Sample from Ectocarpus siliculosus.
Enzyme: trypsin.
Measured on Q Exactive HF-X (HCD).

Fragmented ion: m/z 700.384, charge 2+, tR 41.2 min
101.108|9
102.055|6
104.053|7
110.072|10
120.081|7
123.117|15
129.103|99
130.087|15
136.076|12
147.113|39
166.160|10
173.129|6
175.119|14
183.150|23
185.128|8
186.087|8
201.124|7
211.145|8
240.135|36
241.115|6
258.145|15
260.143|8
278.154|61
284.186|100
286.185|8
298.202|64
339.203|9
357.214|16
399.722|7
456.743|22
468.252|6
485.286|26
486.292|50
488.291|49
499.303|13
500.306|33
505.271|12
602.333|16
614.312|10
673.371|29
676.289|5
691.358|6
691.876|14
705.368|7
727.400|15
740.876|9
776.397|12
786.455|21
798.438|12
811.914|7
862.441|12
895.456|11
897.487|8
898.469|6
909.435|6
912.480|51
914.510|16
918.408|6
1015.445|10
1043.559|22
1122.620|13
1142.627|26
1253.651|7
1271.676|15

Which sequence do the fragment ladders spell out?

The precursor at m/z 700.384 with charge 2+ has a neutral mass of 1398.753 Da.

Stepping through the y ions from the C-terminus, beginning from water plus a proton (19.018):
y1 147.113: +128.095 = K
y2 278.154: +131.041 = M
y4 488.291: +210.137 = a gap that may be L/I + P (this step gives no order)
y5 602.333: +114.042 = N
y6 673.371: +71.038 = A
y7 786.455: +113.084 = L/I
y8 914.510: +128.055 = Q
y9 1043.559: +129.049 = E
y10 1142.627: +99.068 = V
y11 1271.676: +129.049 = E
Delta (MH+ - last y): 128.08 = K

Series: b; read from: N-terminus; start: a proton (1.007):
b2 258.145: +257.138 = a gap that may be E + K, or R + T (this step gives no order)
b3 357.214: +99.069 = V
b5 614.312: +257.098 = a gap that may be A + W, or C(+57.02) + P, or E + Q (this step gives no order)
b6 727.400: +113.088 = L/I
b7 798.438: +71.038 = A
b8 912.480: +114.042 = N
b10 1122.620: +210.140 = a gap that may be L/I + P (this step gives no order)
b11 1253.651: +131.031 = M
Delta mass, final b ion to full peptide (MH+ minus water): 128.10 = K

Partial sequence: KEVEQLAN<210.140>MK. I and L are not distinguished.

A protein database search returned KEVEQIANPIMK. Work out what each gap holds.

- PI: calculated 210.137, observed 210.140
Peptide mass: 1398.754 Da (calculated).

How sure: very high
Ion assignments: 147.113 -> y1, 278.154 -> y2, 488.291 -> y4, 602.333 -> y5, 673.371 -> y6, 786.455 -> y7, 914.510 -> y8, 1043.559 -> y9, 1142.627 -> y10, 1271.676 -> y11, 258.145 -> b2, 357.214 -> b3, 614.312 -> b5, 727.400 -> b6, 798.438 -> b7, 399.722 -> b7++, 912.480 -> b8, 456.743 -> b8++, 505.271 -> b9++, 1122.620 -> b10, 1253.651 -> b11, 129.103 -> y1-H2O, 130.087 -> y1-NH3, 260.143 -> y2-H2O, 897.487 -> y8-NH3, 240.135 -> b2-H2O, 241.115 -> b2-NH3, 339.203 -> b3-H2O, 895.456 -> b8-NH3, 101.108 -> a1, 691.876 -> precursor-NH3++, 183.150 -> int PI-CO, 185.128 -> int IA, 186.087 -> int AN, 211.145 -> int PI, 102.055 -> imm E, 104.053 -> imm M